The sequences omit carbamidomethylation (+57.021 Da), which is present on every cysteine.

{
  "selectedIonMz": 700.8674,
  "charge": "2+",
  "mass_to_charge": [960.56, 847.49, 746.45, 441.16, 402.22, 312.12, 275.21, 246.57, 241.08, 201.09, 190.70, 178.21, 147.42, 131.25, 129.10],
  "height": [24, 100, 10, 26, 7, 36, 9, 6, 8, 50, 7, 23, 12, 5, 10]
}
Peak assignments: 129.10 -> y1-H2O, 201.09 -> int(EA), 241.08 -> b2, 275.21 -> y2, 312.12 -> b3, 441.16 -> b4, 746.45 -> y6, 847.49 -> y7, 960.56 -> y8
Interpretation: (-17.03)-QEAEITTEQIKK
Conf.: 99%
Mass error: +0.6 ppm; Share of listed intensity explained: 82%; Bond coverage: 6 of 11; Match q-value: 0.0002; Protein match: Ankyrin-1-like isoform X1 (LOC113497879, A0A7E5VYS0); Species: Trichoplusia ni; Neutral mass: 1399.720 Da

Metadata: The study covers Spodoptera frugiperda and Trichoplusia ni. The sample: strain: High Five; material: cells; extract: tryptic peptides, high pH reversed-phase prefractionated; method: MaxQuant Andromeda peak list, HCD FTMS. Digestion of the proteins employed trypsin. These are deconvoluted peaks, so an ion of higher charge, the precursor included, can appear at its 1+ m/z.